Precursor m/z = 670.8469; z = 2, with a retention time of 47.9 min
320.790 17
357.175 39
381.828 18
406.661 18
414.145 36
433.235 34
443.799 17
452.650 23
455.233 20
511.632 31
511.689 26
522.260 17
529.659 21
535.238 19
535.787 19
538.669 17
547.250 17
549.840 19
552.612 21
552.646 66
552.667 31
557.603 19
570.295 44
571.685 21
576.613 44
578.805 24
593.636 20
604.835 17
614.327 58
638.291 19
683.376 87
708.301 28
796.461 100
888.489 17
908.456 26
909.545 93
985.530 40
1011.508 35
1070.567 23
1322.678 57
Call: (ac)-AASC(cam)ILLHTGQK
Reliability: 99%
Runners-up: -
Formula: C57H97N17O18S
Theoretical neutral mass: 1339.6918 Da
Backbone bonds with an ion: 7 of 11
From protein: Aldo-keto reductase family 1 member A1 (AKR1A1, Q3ZCJ2)
Location: 2-13
Species: Bos taurus
Stretches of unproven order: S3-C4, T9-K12
Interpreted peaks:
433.235,y4+
570.295,y5+
683.376,y6+
796.461,y7+
909.545,y8+
578.805,y10++
614.327,y11++
908.456,b8+
414.145,b4-H2O+

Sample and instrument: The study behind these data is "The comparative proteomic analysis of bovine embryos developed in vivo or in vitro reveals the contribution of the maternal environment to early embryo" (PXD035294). Sample from Bos taurus. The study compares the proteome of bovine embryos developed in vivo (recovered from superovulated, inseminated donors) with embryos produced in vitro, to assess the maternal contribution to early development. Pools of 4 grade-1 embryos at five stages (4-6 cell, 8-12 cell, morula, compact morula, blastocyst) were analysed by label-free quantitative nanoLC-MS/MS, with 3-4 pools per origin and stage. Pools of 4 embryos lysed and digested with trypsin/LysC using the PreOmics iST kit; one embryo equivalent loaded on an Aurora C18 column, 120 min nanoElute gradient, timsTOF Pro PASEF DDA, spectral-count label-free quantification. Digestion of the proteins employed trypsin. What were the spectra measured on? timsTOF.